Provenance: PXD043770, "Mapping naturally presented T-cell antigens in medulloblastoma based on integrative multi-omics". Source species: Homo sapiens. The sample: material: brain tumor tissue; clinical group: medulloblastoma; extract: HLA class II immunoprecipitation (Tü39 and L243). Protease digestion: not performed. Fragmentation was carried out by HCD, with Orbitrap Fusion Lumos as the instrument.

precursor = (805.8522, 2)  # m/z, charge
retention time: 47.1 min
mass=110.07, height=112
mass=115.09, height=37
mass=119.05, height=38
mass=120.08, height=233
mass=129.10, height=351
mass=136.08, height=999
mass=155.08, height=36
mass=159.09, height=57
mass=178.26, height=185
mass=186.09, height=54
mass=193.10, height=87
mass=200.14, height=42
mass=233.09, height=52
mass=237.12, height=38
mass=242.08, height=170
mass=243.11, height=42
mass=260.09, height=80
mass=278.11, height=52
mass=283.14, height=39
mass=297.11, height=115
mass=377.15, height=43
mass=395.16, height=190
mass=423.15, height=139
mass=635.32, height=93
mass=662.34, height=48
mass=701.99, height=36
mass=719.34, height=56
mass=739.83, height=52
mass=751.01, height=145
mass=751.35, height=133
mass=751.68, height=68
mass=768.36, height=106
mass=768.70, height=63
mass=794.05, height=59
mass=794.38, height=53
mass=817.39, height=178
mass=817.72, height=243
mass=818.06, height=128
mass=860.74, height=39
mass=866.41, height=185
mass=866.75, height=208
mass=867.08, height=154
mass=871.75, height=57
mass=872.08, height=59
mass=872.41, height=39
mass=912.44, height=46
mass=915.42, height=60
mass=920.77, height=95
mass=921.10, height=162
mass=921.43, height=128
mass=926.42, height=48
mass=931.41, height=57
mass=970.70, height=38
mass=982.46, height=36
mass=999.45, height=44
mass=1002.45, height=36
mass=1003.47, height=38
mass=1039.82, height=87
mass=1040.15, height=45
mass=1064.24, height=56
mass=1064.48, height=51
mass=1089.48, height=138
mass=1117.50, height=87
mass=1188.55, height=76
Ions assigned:
immonium Y: 136.08
b3-H2O: 242.08
internal NAG: 243.11
b3: 260.09
y2: 297.11
a4: 395.16
b4: 423.15
y14-NH3²⁺: 739.83
y7: 768.36
y8: 931.41
y9: 1002.45
y10: 1089.48
y11: 1188.55
Best candidate: DSGYVSAYKNAGTYD [99%]
Protein: Tubulin polymerization-promoting protein family member 3 (TPPP3, Q9BW30); Species: Homo sapiens; Order not shown by the fragments: D1-G3, K9-T13, Y14-D15